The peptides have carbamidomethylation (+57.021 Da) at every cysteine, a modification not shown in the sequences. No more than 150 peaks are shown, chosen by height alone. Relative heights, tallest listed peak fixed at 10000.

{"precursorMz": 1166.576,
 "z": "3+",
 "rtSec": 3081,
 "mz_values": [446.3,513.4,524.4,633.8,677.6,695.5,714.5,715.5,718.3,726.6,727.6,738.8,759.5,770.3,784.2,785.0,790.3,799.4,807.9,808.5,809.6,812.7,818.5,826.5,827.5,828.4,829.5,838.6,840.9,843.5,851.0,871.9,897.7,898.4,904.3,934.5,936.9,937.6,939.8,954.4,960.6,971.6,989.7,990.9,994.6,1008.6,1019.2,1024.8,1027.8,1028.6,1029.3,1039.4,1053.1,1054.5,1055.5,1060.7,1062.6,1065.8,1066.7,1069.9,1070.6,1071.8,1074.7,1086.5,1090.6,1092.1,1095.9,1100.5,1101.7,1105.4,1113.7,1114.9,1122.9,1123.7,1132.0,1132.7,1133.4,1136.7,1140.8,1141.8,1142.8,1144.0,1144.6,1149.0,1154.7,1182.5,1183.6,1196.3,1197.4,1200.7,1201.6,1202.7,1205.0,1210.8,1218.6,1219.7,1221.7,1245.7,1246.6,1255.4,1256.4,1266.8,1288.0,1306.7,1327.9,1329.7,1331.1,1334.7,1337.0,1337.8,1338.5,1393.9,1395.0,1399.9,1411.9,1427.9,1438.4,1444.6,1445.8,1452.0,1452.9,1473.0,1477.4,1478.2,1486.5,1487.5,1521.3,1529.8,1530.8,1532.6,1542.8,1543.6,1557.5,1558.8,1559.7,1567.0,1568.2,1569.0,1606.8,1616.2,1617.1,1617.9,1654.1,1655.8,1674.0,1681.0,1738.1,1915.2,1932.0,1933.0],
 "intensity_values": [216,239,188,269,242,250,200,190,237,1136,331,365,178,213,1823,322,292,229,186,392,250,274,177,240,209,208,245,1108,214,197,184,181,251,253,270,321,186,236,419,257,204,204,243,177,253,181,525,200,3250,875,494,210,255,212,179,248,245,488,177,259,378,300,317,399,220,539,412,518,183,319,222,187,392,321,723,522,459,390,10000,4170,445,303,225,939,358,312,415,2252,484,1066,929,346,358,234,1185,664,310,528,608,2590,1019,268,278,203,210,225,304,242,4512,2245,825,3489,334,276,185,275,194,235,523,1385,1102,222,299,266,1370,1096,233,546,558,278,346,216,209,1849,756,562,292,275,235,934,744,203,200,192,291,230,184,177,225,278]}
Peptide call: GPIDGSWIYTQPEPYNIN[Deamidated]GETVQVYKTGITR (55%); alternatively GPIDGSWIYTQPEPYNINGETVQ[Deamidated]VYKTGITR (20%)
The peaks do not settle the modification site.
Measured neutral mass: 3496.706 Da
Ion assignments (first sequence):
y4: 446.3
b7-H2O: 695.5
y13²⁺: 726.6
y14²⁺: 784.2
b8-H2O: 808.5
b8-H2O+i: 809.6
b8: 826.5
y7: 838.6
y16²⁺: 897.7
y8: 937.6
b9: 989.7
y18²⁺: 1027.8
y9: 1065.8
y9+i: 1066.7
b10: 1090.6
y20²⁺: 1140.8
b11-H2O: 1200.7
b11-H2O+i: 1201.6
b11: 1218.6
b11+i: 1219.7
y22²⁺: 1255.4
y23²⁺: 1337.0
y13: 1452.0
y13+i: 1452.9
y25²⁺: 1486.5
y14: 1567.0
y14+i: 1568.2
y28²⁺: 1616.2
b17: 1932.0
b17+i: 1933.0

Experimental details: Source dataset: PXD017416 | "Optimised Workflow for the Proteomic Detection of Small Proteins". The sample was taken from Bacillus subtilis subsp. subtilis str. 168. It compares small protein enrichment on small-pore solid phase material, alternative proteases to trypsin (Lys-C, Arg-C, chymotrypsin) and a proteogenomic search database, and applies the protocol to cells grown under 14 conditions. Conditions of this sample: strain: 168 trp+; material: cells (intracellular proteins); extract: Arg-C digest; method: LTQ Orbitrap Elite, CID. The protein sample was treated with trypsin for digestion. These are CID spectra. Expect fragment mass errors of up to 0.5 m/z.